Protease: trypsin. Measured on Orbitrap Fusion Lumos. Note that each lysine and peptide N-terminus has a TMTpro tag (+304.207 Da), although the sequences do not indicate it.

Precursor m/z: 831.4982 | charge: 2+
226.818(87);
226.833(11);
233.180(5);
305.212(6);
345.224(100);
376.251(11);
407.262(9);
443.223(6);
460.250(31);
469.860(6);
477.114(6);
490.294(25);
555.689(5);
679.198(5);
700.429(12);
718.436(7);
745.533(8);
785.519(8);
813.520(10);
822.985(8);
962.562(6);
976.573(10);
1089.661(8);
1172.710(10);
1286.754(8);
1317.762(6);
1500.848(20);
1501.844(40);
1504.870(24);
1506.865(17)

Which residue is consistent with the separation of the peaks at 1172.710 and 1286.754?
A gap of 114.044 fits asparagine (N), residue mass 114.043.

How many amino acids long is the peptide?
It has 12 residues.

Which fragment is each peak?
345.22 [y3], 460.25 [y4], 962.56 [y8], 1172.71 [y10], 1286.75 [y11], 376.25 [b1], 490.29 [b2], 700.43 [b4], 813.52 [b5], 976.57 [b6], 1089.66 [b7], 1317.76 [b9], 443.22 [y4-NH3], 785.52 [a5], 822.99 [precursor-NH3^2], 305.21 [intact tag]

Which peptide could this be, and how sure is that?
ANPLLYLIN(+0.98)GLR
Probability correct: 0.99

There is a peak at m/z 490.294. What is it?
m/z 490.294 is b2: the first 2 residues (AN), charge 1+.

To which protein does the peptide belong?
Transport permease protein (yadH, Q6ML89), residues 205 to 216.